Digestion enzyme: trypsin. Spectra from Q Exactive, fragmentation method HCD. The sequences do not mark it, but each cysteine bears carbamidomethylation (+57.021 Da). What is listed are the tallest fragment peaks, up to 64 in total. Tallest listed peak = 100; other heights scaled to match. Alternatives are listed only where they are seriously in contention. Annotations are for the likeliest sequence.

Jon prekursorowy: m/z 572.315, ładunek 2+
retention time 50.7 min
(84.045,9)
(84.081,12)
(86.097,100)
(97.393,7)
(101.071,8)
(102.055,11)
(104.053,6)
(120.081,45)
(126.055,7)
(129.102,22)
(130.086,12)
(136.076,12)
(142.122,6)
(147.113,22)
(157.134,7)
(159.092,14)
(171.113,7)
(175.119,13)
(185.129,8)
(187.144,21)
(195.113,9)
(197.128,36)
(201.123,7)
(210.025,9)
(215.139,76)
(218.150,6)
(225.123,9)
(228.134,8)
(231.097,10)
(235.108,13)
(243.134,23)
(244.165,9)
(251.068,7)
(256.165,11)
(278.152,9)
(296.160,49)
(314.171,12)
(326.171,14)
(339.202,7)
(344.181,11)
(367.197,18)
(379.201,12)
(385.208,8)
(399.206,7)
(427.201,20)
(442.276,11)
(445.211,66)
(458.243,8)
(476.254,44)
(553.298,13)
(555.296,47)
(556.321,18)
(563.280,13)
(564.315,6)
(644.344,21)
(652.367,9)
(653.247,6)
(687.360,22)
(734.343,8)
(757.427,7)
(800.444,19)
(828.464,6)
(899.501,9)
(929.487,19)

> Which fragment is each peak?
175.119	y(1)
442.276	y(4)
556.321	y(5)
687.360	y(6)
800.444	y(7)
929.487	y(8)
215.139	b(2)
344.181	b(3)
197.128	b(2)-H2O
326.171	b(3)-H2O
187.144	a(2)
84.045	immonium E-H2O
86.097	immonium L/I
102.055	immonium E
104.053	immonium M

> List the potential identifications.
LTELMNGPIR - 0.99

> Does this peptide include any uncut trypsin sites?
No.

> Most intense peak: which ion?
m/z 86.097 corresponds to immonium L/I, i.e. the immonium ion of leucine or isoleucine.

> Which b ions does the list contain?
b2 and b3.